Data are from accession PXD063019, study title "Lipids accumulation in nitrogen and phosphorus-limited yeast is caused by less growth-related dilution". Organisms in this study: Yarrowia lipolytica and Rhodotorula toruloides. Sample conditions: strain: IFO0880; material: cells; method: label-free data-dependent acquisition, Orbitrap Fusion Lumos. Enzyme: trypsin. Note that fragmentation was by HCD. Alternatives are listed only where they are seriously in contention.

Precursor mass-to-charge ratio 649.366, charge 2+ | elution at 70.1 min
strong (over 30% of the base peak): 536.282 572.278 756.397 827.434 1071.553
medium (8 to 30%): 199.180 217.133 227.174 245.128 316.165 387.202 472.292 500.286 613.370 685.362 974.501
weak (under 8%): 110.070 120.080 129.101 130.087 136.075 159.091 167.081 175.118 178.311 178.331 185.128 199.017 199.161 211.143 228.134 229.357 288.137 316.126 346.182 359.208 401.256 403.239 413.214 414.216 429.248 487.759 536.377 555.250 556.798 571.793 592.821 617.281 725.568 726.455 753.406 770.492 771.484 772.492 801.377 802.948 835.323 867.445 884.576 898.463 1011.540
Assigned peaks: imm(F) at 120.080; y1+ at 175.118; internal AL at 185.128; a2+ at 199.180; internal LP at 211.143; internal PF-CO at 217.133; b2+ at 227.174; internal PF at 245.128; internal PFA at 316.165; y3+ at 346.182; internal PFAA at 387.202; y8++ at 414.216; internal LPFA at 429.248; y9++ at 487.759; internal PFAAL at 500.286; y10++ at 536.282; y5-NH3+ at 555.250; y5+ at 572.278; y11++ at 592.821; b6+ at 613.370; y6+ at 685.362; b7+ at 726.455; y7+ at 756.397; y8+ at 827.434; y9+ at 974.501; y10+ at 1071.553
Hits:
  ILPFAALPENGR (near certain, 99%)
PTMs: none
Molecular formula: C60H96N16O16
Monoisotopic mass: 1296.7190 Da
Share of listed intensity explained: 85%
Bond coverage: 9 of 11
Measured neutral mass: 1296.717 Da
Termini: one end was not made by the enzyme